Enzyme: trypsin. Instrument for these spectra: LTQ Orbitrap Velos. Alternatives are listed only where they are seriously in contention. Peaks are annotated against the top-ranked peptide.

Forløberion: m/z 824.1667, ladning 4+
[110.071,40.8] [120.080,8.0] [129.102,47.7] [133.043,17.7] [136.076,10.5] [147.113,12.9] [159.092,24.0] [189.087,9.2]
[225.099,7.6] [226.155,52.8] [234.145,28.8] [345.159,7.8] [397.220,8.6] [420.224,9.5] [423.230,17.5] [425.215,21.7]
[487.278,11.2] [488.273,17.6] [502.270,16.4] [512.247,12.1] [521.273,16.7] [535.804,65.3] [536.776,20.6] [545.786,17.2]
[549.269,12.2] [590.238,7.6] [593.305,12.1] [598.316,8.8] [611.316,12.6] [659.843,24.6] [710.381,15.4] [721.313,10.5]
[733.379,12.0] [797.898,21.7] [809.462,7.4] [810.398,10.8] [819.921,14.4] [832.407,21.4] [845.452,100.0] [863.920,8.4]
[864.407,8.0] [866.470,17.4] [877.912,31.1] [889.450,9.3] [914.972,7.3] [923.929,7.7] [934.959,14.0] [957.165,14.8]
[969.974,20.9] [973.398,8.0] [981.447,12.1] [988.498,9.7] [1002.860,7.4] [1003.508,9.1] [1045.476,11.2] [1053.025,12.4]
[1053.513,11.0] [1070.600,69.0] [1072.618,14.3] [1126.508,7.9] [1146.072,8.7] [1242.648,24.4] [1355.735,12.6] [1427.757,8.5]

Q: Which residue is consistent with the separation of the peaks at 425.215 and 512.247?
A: The two peaks differ by 87.032; this matches serine (S), residue mass 87.032.

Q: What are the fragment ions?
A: 147.11 -> y1, 234.15 -> y2, 420.22 -> y3, 521.27 -> y4, 845.45 -> y7, 423.23 -> y7^2, 487.28 -> y8^2, 1070.60 -> y9, 535.80 -> y9^2, 1242.65 -> y11, 1355.74 -> y12, 914.97 -> y16^2, 988.50 -> y17^2, 1053.03 -> y18^2, 1146.07 -> y20^2, 957.17 -> y26^3, 189.09 -> b2, 425.22 -> b4, 512.25 -> b5, 611.32 -> b6, 710.38 -> b7, 866.47 -> b9, 502.27 -> b10^2, 545.79 -> b11^2, 397.22 -> b12^3, 659.84 -> b13^2, 733.38 -> b14^2, 797.90 -> b15^2, 877.91 -> b16^2, 969.97 -> b18^2, 129.10 -> y1-H2O, 536.78 -> b11-H2O^2, 819.92 -> parent-NH3^4, 225.10 -> int(HS), 226.16 -> int(PK), 345.16 -> int(C[Carbamidomethyl]LA), 110.07 -> Imm-H, 120.08 -> Imm-F, 133.04 -> Imm-C(cam), 159.09 -> Imm-W

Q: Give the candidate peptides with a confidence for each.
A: TSVHSVVVGHSVEFEC[Carbamidomethyl]LALGDPKPQVTWSK [99%]

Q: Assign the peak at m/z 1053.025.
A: The ion y18^2 gives the peak at m/z 1053.025; it corresponds to the last 18 residues (EFECLALGDPKPQVTWSK), charge 2+.

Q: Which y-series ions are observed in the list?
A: y1, y2, y3, y4, y7, y8, y9, y11, y12, y16, y17, y18, y20 and y26.

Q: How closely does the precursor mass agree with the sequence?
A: theoretical_mz=824.1710; error=-5.3 ppm.

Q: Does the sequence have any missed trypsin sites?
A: Missed cleavages: none.